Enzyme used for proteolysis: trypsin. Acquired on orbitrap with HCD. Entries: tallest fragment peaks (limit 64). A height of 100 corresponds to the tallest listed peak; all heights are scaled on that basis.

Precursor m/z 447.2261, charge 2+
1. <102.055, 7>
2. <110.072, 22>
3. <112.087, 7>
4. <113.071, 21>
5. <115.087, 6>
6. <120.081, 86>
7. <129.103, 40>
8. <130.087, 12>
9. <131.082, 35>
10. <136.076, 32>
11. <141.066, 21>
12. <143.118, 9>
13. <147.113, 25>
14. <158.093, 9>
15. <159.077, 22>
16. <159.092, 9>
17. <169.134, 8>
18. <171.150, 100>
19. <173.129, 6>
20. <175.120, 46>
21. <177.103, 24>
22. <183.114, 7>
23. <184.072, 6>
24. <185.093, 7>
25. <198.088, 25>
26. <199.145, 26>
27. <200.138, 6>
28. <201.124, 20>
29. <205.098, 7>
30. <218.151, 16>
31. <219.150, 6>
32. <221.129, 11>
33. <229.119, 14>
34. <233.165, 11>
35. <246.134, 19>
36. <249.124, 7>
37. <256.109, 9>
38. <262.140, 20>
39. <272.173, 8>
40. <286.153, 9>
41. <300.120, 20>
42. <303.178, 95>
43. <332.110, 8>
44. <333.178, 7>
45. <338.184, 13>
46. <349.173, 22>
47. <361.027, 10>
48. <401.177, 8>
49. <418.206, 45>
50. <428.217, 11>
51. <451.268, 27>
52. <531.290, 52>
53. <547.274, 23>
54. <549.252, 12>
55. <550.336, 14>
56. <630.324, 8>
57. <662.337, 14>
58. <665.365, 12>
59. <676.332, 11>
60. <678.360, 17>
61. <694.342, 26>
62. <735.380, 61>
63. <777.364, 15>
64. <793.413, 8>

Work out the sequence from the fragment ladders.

For the precursor at m/z 447.2261 in charge state 2+, the neutral mass is 892.438 Da.

y series, read from the C-terminus, beginning at water plus a proton (19.018):
y1 175.120: +156.102 = R
y2 303.178: +128.058 = Q
y3 418.206: +115.028 = D
y4 531.290: +113.084 = L/I
y5 678.360: +147.070 = F
y6 735.380: +57.020 = G
Final y -> MH+: 158.06 = possibly A + S, or G + T

These singly charged ions give only part of the sequence: [gap 158.06]GFLDQR. Any L could be I.

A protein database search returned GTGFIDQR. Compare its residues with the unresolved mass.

GT accounts for the 158.06 gap (calc. 158.069).
The whole peptide comes to 892.440 Da, against 892.438 measured.

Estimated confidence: confident
Fragment ions: imm(R-NH3) (112.087); imm(F) (120.081); a2 (131.082); b2-H2O (141.066); y1-NH3 (158.093); b2 (159.077); y1 (175.120); GF-CO internal (177.103); b3-H2O (198.088); ID-CO internal (201.124); GF internal (205.098); ID internal (229.119); y2-NH3 (286.153); y2 (303.178); y3-NH3 (401.177); y3 (418.206); y4 (531.290); y5 (678.360); y6 (735.380)